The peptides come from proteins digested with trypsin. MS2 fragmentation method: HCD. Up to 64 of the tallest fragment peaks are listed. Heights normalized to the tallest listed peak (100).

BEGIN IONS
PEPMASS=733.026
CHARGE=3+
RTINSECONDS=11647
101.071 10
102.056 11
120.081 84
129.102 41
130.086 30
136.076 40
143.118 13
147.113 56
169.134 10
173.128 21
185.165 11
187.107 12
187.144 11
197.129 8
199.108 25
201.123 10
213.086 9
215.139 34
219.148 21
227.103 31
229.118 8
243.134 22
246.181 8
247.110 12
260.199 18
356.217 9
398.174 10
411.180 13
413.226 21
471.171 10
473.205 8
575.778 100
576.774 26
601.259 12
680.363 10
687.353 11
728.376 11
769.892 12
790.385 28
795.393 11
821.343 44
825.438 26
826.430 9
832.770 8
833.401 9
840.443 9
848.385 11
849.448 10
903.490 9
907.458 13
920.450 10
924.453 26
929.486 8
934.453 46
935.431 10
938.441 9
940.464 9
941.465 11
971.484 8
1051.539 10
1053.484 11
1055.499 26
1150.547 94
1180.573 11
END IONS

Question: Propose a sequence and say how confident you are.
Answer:
1. PVM[Oxidation]EQYGLIPEEDIC[Carbamidomethyl]FIK | 0.99

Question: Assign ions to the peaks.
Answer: y9^2 at 575.778 | y9 at 1150.547 | imm(F) at 120.081 | y1 at 147.113 | b8 at 934.453 | b7 at 821.343 | y1-18 at 129.102 | imm(Y) at 136.076 | int(PE) at 227.103 | y1-17 at 130.086 | y13-17^2 at 790.385 | y7 at 924.453 | int(PE-28) at 199.108 | y2 at 260.199 | b5 at 601.259 | int(VM[Oxidation]) at 247.110 | imm(E) at 102.056 | y6 at 795.393 | y8 at 1053.484 | int(DI-28) at 201.123 | a2 at 169.134 | int(PEED) at 471.171 | imm(Q) at 101.071 | b4 at 473.205 | b2 at 197.129 | int(DI) at 229.118

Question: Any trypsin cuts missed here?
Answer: None were missed.

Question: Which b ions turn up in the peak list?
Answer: b2, b4, b5, b7 and b8.